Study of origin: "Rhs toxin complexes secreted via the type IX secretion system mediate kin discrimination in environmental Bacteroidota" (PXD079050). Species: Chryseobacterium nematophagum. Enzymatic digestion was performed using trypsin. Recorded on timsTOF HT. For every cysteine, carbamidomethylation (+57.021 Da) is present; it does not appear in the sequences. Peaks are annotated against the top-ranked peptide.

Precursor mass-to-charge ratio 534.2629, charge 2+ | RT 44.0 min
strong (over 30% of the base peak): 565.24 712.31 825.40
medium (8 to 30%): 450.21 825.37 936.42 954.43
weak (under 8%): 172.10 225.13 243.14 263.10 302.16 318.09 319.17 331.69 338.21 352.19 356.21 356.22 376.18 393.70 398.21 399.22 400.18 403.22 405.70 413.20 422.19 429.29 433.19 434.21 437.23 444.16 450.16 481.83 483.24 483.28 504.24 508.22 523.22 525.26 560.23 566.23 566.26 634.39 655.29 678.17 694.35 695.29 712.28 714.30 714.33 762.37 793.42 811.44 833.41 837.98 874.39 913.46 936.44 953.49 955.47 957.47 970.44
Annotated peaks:
| m/z | ion |
|---|---|
| 225.13 | b2-18 |
| 243.14 | b2 |
| 263.10 | internal FD |
| 319.17 | y3 |
| 338.21 | b3-18 |
| 356.22 | b3 |
| 376.18 | internal LFD |
| 413.20 | y7^2 |
| 433.19 | y4-17 |
| 450.21 | y4 |
| 525.26 | p-18^2 |
| 565.24 | y5 |
| 695.29 | y6-17 |
| 712.31 | y6 |
| 825.40 | y7 |
| 936.42 | y8-18 |
| 954.43 | y8 |
Candidates:
1) IELFDMSGR (0.99)
Modifications: none; Chemical formula: C46H74N12O15S; Monoisotopic mass: 1066.5117 Da; Error: -0.5 ppm; Bonds covered: 6 of 8